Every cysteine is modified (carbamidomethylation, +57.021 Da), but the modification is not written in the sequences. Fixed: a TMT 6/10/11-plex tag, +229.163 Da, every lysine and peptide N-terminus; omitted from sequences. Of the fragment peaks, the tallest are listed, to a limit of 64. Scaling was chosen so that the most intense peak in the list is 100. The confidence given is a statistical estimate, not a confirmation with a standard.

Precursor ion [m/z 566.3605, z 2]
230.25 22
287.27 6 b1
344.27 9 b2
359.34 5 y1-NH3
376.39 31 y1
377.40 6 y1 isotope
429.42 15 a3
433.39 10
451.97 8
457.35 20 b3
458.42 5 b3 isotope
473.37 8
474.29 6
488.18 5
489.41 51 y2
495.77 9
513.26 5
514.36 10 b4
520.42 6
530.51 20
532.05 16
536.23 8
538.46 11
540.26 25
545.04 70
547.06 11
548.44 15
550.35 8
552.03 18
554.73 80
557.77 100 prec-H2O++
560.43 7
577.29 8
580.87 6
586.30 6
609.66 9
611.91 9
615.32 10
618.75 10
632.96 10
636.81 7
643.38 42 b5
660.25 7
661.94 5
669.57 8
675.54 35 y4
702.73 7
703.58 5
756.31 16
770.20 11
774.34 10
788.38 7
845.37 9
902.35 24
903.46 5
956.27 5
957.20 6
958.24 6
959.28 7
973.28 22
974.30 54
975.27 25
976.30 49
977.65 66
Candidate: GGLGELK (firm)
Mods: only the fixed ones; Intensity explained: 30%; Backbone bonds with an ion: 6 of 6; Source protein: Hepatocyte nuclear factor 3-beta (FOXA2, Q9Y261); Position in protein: 317-323; Measured neutral mass: 1130.706 Da

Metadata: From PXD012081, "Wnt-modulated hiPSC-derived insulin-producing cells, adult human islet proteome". The sample derives from Homo sapiens. Sample details: run type: fraction series; material: hiPSC-derived pancreatic endocrine cells and adult pancreatic islets (mixed in TMT pool); extract: basic pH reversed-phase peptide fraction. Digest: trypsin. Data were collected with CID fragmentation on Orbitrap Fusion. The fragment scans are low resolution (about ±0.5 m/z).